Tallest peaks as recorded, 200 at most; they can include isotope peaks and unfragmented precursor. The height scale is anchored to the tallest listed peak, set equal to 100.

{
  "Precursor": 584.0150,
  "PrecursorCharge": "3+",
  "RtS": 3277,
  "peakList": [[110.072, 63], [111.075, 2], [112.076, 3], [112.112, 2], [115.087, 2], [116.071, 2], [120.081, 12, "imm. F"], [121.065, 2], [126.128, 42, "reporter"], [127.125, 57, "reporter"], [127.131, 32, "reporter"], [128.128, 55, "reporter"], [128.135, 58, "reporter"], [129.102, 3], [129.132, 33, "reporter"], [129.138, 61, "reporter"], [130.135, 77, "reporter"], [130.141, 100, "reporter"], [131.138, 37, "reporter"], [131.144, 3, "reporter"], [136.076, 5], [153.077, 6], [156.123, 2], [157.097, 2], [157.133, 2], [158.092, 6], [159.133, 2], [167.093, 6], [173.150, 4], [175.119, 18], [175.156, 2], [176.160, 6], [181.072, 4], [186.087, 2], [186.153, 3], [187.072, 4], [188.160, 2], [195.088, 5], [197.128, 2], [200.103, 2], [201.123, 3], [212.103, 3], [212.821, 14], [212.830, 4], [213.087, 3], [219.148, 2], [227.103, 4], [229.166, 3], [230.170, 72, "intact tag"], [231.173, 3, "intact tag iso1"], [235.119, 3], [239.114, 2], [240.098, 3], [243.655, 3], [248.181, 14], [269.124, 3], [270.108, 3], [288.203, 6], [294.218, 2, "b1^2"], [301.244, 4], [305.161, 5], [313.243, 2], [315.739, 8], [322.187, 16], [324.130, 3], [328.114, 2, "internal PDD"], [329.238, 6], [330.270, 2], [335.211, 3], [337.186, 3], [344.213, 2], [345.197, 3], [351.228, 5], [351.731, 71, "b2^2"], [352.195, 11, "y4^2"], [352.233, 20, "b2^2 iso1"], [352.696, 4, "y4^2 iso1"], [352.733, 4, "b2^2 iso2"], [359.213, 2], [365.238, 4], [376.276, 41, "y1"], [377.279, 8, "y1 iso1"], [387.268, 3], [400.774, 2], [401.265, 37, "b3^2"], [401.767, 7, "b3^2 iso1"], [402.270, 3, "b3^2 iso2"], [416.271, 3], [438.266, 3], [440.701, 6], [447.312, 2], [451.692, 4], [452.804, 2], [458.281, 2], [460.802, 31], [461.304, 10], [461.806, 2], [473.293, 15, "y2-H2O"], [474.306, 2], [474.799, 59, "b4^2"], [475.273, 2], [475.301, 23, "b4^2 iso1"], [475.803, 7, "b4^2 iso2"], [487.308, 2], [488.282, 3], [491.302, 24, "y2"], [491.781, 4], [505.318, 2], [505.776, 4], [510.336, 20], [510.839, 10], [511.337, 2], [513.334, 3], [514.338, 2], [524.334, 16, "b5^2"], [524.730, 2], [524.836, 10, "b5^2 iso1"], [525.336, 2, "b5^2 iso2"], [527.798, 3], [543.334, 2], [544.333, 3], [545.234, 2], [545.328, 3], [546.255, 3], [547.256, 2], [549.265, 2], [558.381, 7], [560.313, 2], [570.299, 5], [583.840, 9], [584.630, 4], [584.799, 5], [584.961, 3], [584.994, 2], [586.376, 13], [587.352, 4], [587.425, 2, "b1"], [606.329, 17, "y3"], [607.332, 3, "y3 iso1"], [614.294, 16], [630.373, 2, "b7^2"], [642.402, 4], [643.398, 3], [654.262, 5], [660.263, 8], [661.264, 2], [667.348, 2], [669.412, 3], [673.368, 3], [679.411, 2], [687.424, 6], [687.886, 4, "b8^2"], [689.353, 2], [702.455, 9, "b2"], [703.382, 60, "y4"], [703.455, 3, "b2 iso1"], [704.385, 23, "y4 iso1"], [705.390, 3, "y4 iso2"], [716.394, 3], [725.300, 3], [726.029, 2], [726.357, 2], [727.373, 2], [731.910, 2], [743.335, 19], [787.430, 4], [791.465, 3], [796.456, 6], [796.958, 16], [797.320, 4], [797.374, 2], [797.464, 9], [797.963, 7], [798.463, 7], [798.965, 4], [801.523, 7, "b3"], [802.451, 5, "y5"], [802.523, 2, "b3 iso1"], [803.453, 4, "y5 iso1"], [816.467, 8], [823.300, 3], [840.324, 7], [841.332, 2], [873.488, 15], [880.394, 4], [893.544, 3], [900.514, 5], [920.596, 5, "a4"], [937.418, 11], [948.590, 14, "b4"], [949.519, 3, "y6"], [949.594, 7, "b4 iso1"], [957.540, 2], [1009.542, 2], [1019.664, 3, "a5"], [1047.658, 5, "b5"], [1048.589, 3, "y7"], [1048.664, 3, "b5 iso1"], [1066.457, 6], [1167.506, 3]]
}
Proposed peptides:
#1 [TMT6plex]-K[TMT6plex]DVFVPDDK[TMT6plex] | firm, 99%
Molecular formula: C72[13C]12H135N14[15N]3O22; Theoretical neutral mass: 1749.0281 Da; Precursor mass error: -2.8 ppm; Share of listed intensity explained: 62%; Backbone bonds with an ion: 8 of 8; Species: Equus caballus; Neutral mass: 1749.023 Da; Residues the ladder does not order: none
Apparently also in the isolation window: [TMT6plex]-VSGLTEGHEYEFR [z=3] - y1 175.119, y2 322.187, b2 416.271, b4 586.376, y4 614.294, b5 687.424, y5 743.335, b6 816.467, b7 873.488, y6 880.394, y7 937.418, y8 1066.457, y9 1167.506

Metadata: The sample derives from Equus caballus. Proteins were cut into peptides with trypsin. Measurements were performed with Q Exactive HF as the instrument.